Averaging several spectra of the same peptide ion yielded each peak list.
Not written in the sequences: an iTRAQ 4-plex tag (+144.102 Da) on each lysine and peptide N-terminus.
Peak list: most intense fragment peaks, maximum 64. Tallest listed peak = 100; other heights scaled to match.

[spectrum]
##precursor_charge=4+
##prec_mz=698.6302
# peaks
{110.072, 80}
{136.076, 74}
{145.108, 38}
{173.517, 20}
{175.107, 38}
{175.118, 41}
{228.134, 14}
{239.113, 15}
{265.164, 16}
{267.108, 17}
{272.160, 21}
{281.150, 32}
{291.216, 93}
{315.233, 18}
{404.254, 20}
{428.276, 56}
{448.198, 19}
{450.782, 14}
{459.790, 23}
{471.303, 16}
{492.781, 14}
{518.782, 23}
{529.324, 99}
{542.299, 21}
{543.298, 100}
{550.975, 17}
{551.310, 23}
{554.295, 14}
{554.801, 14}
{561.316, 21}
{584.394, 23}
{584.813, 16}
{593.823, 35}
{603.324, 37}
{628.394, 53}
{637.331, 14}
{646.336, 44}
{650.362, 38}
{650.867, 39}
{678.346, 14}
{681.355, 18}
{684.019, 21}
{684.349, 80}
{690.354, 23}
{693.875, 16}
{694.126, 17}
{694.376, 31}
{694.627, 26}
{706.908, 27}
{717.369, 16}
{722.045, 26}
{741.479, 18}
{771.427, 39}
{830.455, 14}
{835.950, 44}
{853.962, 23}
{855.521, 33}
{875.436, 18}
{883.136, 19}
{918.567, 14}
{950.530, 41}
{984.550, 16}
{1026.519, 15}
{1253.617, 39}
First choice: INYKYDTLLEEHENLVTHK, 99%
Matched intensity: 68% | Order not shown by the fragments: I1-K4, Y5-D6
Identified fragments: 291.216 (y(1)); 428.276 (y(2)); 529.324 (y(3)); 265.164 (y(3)^2); 628.394 (y(4)); 741.479 (y(5)); 855.521 (y(6)); 984.550 (y(7)); 492.781 (y(7)^2); 561.316 (y(8)^2); 690.354 (y(10)^2); 853.962 (y(13)^2); 404.254 (b(4)^2); 543.298 (b(6)^2); 593.823 (b(7)^2); 650.362 (b(8)^2); 706.908 (b(9)^2); 771.427 (b(10)^2); 835.950 (b(11)^2); 603.324 (b(12)^3); 646.336 (b(13)^3); 684.349 (b(14)^3); 722.045 (b(15)^3); 681.355 (y(10)-H2O^2); 584.813 (b(7)-H2O^2); 694.126 (precursor-H2O^4); 694.376 (precursor-NH3^4); 228.134 (internal-NL); 239.113 (internal-TH); 267.108 (internal-EH); 110.072 (Imm-H); 136.076 (Imm-Y); 145.108 (cleaved tag); 650.867 (b(8)^2 iso1); 694.627 (precursor-NH3^4 iso1)

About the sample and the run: The sample is from Plasmodium falciparum. The technique used to fragment the peptides was HCD.